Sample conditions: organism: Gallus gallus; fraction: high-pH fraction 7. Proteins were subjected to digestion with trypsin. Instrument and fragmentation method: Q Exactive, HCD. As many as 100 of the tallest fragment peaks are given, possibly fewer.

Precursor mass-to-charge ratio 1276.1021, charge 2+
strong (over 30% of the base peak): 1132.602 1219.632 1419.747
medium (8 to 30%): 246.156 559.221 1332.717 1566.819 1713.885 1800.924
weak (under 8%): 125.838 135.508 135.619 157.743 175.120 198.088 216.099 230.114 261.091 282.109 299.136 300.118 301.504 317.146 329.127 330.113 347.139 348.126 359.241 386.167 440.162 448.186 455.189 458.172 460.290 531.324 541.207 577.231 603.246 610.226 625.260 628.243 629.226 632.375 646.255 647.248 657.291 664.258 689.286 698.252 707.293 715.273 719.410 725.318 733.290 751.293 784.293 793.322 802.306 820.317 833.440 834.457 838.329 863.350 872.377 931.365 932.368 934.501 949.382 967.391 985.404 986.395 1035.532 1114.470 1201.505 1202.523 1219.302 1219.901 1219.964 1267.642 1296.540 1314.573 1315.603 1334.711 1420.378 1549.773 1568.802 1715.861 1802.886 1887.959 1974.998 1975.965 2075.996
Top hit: EMSQTSSSFFSISPTTNSTATIAR
Match confidence: 99%
Mass error: -0.5 ppm | Share of listed intensity explained: 78% | Cleavages seen: 20 of 23 | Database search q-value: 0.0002 | Protein match: Double-stranded RNA-binding protein Staufen homolog 2 (STAU2, A0A8V0XED3) | Location: 469-492 | Species: Gallus gallus | Residues whose order the peaks leave open: E1-M2, Q4-T5, P14-T15
Peak annotations:
y1	175.120
int(SQ-H2O)	198.088
int(SQ)	216.099
int(QT)	230.114
y2	246.156
b2	261.091
int(SQT-H2O)	299.136
int(SQT)	317.146
int(MSQ-H2O)	329.127
b3-H2O	330.113
int(MSQ)	347.139
b3	348.126
y3	359.241
int(MSQT)	448.186
b4-H2O	458.172
y4	460.290
y5	531.324
b5-H2O	559.221
b5	577.231
y6	632.375
b6-H2O	646.255
b6	664.258
y7	719.410
b7-H2O	733.290
b7	751.293
b8-H2O	820.317
y8	833.440
b8	838.329
y9	934.501
b9-H2O	967.391
b9	985.404
b10-H2O	1114.470
y11	1132.602
y12	1219.632
b12-H2O	1314.573
y13	1332.717
y14	1419.747
y15-NH3	1549.773
y15	1566.819
y16	1713.885
y17	1800.924
y18	1887.959
y19	1974.998